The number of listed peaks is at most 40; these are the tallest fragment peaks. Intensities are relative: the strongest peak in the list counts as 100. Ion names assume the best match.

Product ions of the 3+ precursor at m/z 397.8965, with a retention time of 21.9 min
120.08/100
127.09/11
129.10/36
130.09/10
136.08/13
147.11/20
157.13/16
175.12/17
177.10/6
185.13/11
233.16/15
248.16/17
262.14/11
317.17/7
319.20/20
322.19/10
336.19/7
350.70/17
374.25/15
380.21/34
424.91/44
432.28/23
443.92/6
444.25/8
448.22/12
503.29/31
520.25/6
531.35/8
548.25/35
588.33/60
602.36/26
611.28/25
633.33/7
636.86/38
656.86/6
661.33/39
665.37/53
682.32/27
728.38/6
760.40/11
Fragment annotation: imm. F at 120.08, y1-H2O at 129.10, y1-NH3 at 130.09, y1 at 147.11, y2 at 248.16, y3 at 319.20, y4 at 432.28, a4 at 520.25, y5 at 531.35, b4 at 548.25, b5 at 661.33, b6 at 760.40
Peptide candidates:
#1 FRDELVIATK | 0.99
Molecular formula: C54H90N14O16
Calculated mass: 1190.6659 Da
Precursor error: +1.5 ppm
Explained intensity: 38%
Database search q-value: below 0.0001
Protein match: Aldo/keto reductase (Amuc_1527, B2ULG1)
Position in protein: 88-97
Precursor neutral mass: 1190.668 Da
Order not fixed by the main ion series: F1-E4

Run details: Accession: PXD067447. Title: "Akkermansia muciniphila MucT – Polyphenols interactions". Sample from Akkermansia muciniphila ATCC BAA-835. The sample: strain: MucT (ATCC BAA-835); material: cells; medium: basal medium; treatment: vehicle control; time: 12 h. Protein cleavage by trypsin. Tandem mass spectra were obtained on Orbitrap Exploris 480 by means of HCD fragmentation.